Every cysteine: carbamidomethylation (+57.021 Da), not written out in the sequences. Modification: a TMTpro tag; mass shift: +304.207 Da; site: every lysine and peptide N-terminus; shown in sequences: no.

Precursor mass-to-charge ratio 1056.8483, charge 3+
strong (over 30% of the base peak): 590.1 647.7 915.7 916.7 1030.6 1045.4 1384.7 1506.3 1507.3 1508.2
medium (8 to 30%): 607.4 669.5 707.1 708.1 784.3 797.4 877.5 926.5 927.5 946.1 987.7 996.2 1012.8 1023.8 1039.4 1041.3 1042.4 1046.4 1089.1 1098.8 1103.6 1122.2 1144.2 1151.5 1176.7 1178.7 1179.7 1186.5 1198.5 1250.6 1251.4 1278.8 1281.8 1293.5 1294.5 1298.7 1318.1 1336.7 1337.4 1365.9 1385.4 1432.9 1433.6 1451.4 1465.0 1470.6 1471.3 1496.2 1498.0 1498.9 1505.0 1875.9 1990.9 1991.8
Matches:
1. SYNQEHSQSFTFDDAQQEDRK (prob. 90%)
Calculated mass: 3167.5041 Da
Explained intensity: 30%
Backbone bonds with an ion: 7 of 20
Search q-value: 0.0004
Organism: Homo sapiens
Precursor neutral mass: 3167.523 Da
Residues the ladder does not order: S1-N3, H6-Q8, S9-D13, A15-D19, R20-K21
Peak assignments: 607.4: y2, 1178.7: y7, 590.1: y7++, 1293.5: y8, 647.7: y8++, 946.1: y13++, 1122.2: y16++, 1186.5: y17++, 669.5: b3, 797.4: b4, 926.5: b5, 1278.8: b8, 1875.9: b13, 1990.9: b14, 996.2: b14++, 1281.8: b19++, 1298.7: y19-H2O++, 1045.4: b6-H2O, 1250.6: y18++ or a8, 927.5: b5 iso1, 1046.4: b6-H2O iso1, 1179.7: y7 iso1, 1294.5: y8 iso1, 1991.8: b14 iso1

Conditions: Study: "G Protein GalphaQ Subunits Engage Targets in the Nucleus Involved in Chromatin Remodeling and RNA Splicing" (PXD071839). Taxon: Homo sapiens. Protease: trypsin. Spectra were acquired by CID fragmentation; the instrument was Orbitrap Fusion. Fragments were measured at unit resolution, so match them within 0.5 m/z.